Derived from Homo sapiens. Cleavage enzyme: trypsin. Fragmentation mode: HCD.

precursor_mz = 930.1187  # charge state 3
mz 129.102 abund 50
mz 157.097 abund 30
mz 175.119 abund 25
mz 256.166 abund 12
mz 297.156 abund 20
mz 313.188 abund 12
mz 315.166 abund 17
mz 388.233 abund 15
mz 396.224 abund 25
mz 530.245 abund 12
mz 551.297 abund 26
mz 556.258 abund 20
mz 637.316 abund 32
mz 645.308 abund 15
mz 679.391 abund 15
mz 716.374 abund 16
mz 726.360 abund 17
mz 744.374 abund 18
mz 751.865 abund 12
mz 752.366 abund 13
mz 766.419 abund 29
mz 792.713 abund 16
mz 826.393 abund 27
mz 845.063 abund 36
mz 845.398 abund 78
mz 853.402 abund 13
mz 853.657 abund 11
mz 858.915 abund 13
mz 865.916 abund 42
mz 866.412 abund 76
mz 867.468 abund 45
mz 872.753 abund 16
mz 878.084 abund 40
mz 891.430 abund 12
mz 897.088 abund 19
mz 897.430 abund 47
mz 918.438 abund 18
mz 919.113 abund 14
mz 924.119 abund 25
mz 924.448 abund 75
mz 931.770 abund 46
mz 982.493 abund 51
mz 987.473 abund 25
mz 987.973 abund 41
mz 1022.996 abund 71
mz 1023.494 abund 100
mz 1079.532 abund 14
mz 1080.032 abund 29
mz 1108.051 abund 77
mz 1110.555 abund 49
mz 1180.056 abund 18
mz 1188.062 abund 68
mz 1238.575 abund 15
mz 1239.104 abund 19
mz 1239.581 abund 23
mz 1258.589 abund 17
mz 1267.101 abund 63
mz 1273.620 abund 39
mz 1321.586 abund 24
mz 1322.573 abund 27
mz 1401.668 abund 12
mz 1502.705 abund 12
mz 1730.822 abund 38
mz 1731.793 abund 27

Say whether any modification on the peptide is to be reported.
Yes. What should be reported: carbamidomethylation on C6.

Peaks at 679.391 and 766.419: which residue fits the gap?
Taking the difference yields 87.028, in agreement with serine (S), residue mass 87.032.

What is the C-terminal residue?
Arginine (R)

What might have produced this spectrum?
VGVGTC[+57.0215]GIADKPMTQYQDTSKYNVR
Match confidence: very strong, 99%
Could also be: none close

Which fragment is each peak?
129.102: a2+
157.097: b2+
175.119: y1+
256.166: b3+
313.188: b4+
315.166: internal ADK
388.233: y3+
396.224: b5-H2O+
551.297: y4+
556.258: b6-H2O+
637.316: y10++
679.391: y5+
716.374: a8+
726.360: b8-H2O+
744.374: b8+
751.865: y12++
752.366: y12++ M+1
766.419: y6+
845.063: y22+++
845.398: y22+++ M+1
865.916: y14++
866.412: y14++ M+1
867.468: y7+
878.084: y23+++
924.119: p-H2O+++
924.448: p-NH3+++
982.493: y8+
987.473: y16++
987.973: y16++ M+1
1022.996: y17++
1023.494: y17++ M+1
1079.532: y18++
1080.032: y18++ M+1
1108.051: y19++
1110.555: y9+
1188.062: y20++
1238.575: y21++
1258.589: y22-NH3++
1267.101: y22++
1273.620: y10+
1401.668: y11+
1502.705: y12+
1730.822: y14+